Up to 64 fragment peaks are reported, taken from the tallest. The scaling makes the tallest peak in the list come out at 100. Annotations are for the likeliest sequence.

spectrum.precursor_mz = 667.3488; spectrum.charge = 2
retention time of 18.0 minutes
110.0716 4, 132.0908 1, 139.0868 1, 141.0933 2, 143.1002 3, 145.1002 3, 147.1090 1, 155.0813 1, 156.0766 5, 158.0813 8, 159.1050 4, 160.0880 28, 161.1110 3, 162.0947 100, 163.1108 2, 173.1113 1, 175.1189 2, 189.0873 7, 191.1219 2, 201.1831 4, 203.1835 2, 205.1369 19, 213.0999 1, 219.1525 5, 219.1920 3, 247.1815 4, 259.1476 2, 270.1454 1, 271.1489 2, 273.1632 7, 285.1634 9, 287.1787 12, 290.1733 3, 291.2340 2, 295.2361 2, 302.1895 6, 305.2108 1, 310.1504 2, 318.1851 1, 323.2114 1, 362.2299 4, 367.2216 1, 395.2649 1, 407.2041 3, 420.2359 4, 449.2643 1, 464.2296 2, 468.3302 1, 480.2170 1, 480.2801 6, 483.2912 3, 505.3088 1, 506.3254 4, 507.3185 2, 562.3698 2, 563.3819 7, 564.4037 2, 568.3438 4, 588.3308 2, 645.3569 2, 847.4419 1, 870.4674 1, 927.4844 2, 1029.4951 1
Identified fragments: 110.0716 Imm-H, 156.0766 y1, 213.0999 y2, 305.2108 tag ion, 310.1504 y3, 362.2299 b1, 407.2041 y4, 464.2296 y5, 588.3308 b3, 645.3569 b4, 870.4674 b6, 927.4844 b7
Possible sequences:
- [iTRAQ8plex]-GPEGPQGPPGH (0.85)
Chemical formula: C51[13C]7H88N17[15N]O18
Theoretical neutral mass: 1332.6729 Da
Error: +7.6 ppm
Matched intensity: 9%
Protein match: Collagen alpha-1(VI) chain (COL6A1, P12109)
Species: Homo sapiens
Termini: one end was not made by the enzyme

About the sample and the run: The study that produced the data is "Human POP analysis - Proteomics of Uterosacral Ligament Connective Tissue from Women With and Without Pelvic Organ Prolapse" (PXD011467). Source organism: Homo sapiens. Proteolysis was carried out with trypsin. Which instrument? Q Exactive.